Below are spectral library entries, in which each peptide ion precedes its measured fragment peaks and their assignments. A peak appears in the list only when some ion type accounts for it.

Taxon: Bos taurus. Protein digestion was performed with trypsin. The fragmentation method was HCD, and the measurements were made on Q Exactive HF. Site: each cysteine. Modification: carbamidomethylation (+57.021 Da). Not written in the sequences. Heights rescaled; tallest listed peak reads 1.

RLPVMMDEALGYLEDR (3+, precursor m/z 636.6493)
(175.1192,0.524) = y1
(419.1882,0.142) = y3
(466.3155,0.166) = b4
(532.2695,0.216) = y4
(597.3540,0.244) = b5
(695.3414,0.218) = y5
(728.3975,0.210) = b6
(752.3611,1.000) = y6
(843.4158,0.332) = b7
(865.4374,0.291) = y7
(972.4609,0.351) = b8
(1043.5171,0.441) = b9
ID confidence: 99%

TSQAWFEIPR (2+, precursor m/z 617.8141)
(159.0917,0.285) = W immonium
(175.1189,0.433) = y1
(189.0860,0.132) = b2
(272.1714,0.787) = y2
(299.1357,0.180) = b3-18
(385.2559,0.316) = y3
(386.1806,0.159) = int(QAW)
(388.1803,0.210) = b4
(514.2963,0.365) = y4
(533.2516,0.123) = int(QAWF)
(661.3694,0.860) = y5
(847.4499,1.000) = y6
(918.4813,0.672) = y7
(1133.5649,0.163) = y9
ID confidence: 99%